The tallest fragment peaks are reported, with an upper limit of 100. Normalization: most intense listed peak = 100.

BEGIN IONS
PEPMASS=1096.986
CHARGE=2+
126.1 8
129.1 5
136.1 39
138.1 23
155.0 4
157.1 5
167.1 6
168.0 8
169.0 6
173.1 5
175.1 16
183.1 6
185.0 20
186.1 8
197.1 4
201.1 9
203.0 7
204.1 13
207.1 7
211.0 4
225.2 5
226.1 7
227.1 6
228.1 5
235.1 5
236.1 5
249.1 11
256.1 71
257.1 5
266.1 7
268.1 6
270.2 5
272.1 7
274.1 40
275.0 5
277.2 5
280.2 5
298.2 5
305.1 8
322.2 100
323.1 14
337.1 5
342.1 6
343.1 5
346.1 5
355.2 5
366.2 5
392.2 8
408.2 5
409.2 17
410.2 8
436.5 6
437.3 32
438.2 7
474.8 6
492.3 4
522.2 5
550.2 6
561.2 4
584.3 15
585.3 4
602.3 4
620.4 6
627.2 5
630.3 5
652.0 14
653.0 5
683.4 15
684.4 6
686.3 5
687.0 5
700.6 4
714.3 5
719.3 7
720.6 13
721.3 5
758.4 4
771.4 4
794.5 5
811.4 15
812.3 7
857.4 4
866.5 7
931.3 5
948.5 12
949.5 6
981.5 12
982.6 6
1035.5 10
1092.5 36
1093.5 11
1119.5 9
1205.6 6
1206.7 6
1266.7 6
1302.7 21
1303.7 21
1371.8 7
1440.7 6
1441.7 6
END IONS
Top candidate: DSAYISSS[Phospho]PLGSHQVFDFR (confidence 0.90)
Modified residues: phosphorylation on S8
Chemical formula: C94H138N25O34P
Cleavages seen: 13 of 18
From protein: Protein TANC2 (Tanc2, A2A690)
Taxon: Mus musculus
Neutral mass: 2191.957 Da
Order taken from the database: D1-S2, Y4-I5, S6-S8, F18-R19
Fragment annotation:
322.2 → y2
256.1 → b3-H2O
274.1 → b3
136.1 → imm(Y)
1092.5 → y9
437.3 → y3
1302.7 → y11
1303.7 → y11+i
185.0 → b2-H2O
409.2 → a4
175.1 → y1 or a2
811.4 → y6
683.4 → y5
584.3 → y4
652.0 → y11²⁺
948.5 → y7
1093.5 → y9+i
1035.5 → y8
305.1 → y2-NH3
1371.8 → y12-H3PO4
203.0 → b2
812.3 → y6+i
438.2 → y3+i
949.5 → y7+i
1205.6 → y10
1206.7 → y10+i
684.4 → y5+i
550.2 → b5
522.2 → a5
686.3 → y12-H3PO4²⁺
794.5 → y6-NH3
585.3 → y4+i

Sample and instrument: organism=Mus musculus. Instrument for these spectra: Orbitrap Fusion Lumos. Fragments were measured at unit resolution, so match them within 0.5 m/z.